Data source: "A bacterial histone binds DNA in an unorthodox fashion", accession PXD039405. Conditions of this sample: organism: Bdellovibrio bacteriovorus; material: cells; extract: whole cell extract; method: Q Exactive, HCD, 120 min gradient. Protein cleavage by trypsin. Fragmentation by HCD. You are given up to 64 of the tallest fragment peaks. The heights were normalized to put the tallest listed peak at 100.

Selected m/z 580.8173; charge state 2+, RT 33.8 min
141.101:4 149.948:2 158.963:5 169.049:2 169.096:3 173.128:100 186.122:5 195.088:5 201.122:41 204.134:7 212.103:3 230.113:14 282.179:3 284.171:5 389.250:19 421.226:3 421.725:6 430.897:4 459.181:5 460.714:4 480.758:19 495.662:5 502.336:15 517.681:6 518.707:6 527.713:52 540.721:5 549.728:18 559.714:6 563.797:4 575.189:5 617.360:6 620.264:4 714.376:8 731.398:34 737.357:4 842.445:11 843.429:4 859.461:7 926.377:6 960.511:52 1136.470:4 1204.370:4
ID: TVTQNDLK[Carbamidomethyl]GK - 60%; else TVTQNDLKGK[Carbamidomethyl] - 15%; else none of these - 25%
Same sequence; the site is what is uncertain.
Fragment assignments for the leading candidate: 173.13 = a2, 186.12 = y2-H2O, 201.12 = b2, 204.13 = y2, 212.10 = int(TQ-H2O), 230.11 = int(TQ), 389.25 = y3, 421.23 = y7-H2O^2+, 421.73 = y7-NH3^2+, 459.18 = int(TQND), 480.76 = y8^2+, 502.34 = y4, 617.36 = y5, 714.38 = y6-NH3, 731.40 = y6, 859.46 = y7, 960.51 = y8